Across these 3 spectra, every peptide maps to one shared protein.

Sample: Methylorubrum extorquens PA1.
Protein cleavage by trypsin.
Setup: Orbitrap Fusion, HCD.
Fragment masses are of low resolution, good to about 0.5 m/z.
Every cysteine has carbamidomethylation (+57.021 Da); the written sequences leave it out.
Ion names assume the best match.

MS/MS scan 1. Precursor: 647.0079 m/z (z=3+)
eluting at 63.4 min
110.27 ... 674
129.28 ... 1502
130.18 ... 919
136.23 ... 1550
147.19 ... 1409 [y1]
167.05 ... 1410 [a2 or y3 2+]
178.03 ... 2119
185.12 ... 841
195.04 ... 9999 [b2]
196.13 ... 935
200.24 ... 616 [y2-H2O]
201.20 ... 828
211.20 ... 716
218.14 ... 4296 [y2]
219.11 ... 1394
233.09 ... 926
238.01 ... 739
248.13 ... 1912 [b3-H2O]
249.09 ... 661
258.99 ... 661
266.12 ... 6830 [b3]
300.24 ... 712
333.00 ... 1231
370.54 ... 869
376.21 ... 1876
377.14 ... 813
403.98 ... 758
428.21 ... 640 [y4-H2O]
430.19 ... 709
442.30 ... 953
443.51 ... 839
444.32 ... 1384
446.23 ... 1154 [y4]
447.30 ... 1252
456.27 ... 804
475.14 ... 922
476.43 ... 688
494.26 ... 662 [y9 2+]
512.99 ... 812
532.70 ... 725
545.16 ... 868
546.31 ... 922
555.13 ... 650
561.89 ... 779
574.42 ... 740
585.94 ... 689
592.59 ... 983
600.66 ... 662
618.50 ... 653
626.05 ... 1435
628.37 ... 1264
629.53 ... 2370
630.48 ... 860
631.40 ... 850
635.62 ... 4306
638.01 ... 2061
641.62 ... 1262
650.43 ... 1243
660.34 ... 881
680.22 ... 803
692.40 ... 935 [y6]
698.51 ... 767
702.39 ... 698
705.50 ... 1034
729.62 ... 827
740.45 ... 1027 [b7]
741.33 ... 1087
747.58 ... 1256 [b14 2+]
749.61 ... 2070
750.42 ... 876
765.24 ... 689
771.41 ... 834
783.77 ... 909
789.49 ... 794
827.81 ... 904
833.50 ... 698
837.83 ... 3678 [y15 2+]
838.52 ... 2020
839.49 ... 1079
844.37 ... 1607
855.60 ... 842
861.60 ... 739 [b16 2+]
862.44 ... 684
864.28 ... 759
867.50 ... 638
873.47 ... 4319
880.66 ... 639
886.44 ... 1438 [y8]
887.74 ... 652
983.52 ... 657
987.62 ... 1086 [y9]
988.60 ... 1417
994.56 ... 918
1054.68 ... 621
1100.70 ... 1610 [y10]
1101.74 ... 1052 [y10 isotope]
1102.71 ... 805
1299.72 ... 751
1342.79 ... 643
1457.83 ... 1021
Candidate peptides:
1. GHAPYDVVLTHGFVLDAK 0.99

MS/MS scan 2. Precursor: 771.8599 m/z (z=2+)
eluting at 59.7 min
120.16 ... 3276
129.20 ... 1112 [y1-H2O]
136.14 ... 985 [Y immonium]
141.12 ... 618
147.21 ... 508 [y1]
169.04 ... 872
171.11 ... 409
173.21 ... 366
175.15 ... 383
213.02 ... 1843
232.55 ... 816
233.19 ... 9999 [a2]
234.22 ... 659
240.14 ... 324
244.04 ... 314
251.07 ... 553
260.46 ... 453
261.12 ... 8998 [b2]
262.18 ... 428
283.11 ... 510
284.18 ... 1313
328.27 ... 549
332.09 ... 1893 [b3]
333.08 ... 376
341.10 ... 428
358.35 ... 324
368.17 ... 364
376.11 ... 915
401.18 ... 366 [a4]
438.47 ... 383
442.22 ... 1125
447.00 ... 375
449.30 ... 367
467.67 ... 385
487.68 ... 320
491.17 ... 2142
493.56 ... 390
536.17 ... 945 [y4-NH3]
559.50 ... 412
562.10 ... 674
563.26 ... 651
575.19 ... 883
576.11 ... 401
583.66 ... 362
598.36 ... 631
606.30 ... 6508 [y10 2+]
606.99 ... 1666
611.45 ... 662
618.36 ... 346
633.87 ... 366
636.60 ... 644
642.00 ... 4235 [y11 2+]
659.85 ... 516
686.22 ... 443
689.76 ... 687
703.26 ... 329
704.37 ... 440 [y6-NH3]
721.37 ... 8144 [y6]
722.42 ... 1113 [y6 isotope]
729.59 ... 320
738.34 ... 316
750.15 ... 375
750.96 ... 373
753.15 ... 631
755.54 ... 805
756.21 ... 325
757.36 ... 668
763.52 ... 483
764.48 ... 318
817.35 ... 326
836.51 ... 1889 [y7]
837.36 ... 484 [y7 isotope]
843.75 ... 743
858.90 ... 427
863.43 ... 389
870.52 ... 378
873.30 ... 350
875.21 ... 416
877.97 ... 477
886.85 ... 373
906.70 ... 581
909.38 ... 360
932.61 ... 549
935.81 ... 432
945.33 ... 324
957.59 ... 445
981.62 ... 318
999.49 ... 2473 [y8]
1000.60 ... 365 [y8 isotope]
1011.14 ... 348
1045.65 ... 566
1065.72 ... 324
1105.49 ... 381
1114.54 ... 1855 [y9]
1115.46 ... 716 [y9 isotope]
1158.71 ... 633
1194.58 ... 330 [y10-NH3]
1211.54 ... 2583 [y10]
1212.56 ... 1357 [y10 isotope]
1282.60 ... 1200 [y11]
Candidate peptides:
1. FLAPDYDPANYEK 0.99

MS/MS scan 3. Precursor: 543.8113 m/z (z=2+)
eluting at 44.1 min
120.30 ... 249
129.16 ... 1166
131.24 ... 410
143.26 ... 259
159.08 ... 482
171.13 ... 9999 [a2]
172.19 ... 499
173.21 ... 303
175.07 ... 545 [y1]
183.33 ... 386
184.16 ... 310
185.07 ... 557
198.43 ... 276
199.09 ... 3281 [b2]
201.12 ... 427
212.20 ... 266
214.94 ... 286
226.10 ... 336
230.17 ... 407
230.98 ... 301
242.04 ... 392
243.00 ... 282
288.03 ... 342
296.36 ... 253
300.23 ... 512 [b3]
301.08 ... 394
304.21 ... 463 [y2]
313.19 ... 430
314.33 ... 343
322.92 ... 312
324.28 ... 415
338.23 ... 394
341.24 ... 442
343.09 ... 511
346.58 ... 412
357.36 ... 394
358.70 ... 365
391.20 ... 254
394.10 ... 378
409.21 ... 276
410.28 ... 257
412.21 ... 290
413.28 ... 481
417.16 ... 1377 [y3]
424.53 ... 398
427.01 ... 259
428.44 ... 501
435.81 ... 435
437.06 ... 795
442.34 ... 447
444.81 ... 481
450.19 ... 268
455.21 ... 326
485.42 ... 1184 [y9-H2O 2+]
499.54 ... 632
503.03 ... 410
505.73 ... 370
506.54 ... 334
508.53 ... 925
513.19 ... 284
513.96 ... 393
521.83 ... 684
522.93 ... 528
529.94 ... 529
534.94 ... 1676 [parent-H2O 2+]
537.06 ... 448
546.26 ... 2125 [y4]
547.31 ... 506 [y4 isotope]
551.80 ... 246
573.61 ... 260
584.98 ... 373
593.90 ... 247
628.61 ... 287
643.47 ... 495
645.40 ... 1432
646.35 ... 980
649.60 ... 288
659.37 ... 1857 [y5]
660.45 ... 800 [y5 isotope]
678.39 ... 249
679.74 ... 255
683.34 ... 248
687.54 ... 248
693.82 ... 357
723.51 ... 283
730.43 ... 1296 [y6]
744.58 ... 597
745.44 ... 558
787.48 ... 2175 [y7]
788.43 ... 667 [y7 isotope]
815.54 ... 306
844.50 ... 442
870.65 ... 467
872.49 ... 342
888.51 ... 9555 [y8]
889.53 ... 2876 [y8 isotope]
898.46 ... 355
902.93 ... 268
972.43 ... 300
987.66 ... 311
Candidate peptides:
1. VVTGALEIER 0.99

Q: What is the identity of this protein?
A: Isoleucine--tRNA ligase (ileS, A0AAX3WNY5).

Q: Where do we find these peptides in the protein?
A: FLAPDYDPANYEK (560-572), GHAPYDVVLTHGFVLDAK (639-656), VVTGALEIER (872-881).

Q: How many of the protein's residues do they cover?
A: Sequence coverage: 41/991 residues, 4%.